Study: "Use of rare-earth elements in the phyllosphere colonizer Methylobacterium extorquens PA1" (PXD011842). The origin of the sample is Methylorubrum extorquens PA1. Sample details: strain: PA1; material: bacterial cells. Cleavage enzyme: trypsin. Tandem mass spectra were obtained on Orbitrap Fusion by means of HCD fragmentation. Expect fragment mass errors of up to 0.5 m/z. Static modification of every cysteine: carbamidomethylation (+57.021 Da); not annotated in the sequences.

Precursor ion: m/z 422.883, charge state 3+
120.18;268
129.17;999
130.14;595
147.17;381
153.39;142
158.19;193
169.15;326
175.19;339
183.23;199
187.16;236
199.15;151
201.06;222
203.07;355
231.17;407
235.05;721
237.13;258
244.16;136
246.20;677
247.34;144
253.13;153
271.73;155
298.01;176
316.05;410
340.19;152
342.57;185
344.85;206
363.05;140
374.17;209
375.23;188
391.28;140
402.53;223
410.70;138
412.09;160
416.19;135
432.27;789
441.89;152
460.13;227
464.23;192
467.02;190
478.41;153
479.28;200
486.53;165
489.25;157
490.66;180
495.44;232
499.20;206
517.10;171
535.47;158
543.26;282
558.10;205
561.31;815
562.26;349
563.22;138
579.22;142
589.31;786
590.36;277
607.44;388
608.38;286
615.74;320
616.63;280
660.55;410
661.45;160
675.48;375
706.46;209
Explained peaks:
129.17  y1-H2O
147.17  y1
235.05  b2
246.20  y2
375.23  y3
391.28  b4
432.27  y4
543.26  y5-H2O
561.31  y5
562.26  y5 M+1
607.44  b6
706.46  b7
Top hit: HPVGSEVEGEVK (secure)
Modified residues: none | Calculated monoisotopic mass: 1265.6252 Da | Share of listed intensity explained: 33% | Source protein: 30S ribosomal protein S1 (rpsA, A0A1S1P200) | Protein positions: 371-382 | Observed mass: 1265.627 Da | Order not fixed by the main ion series: H1-P2, V3-G4, S5-E6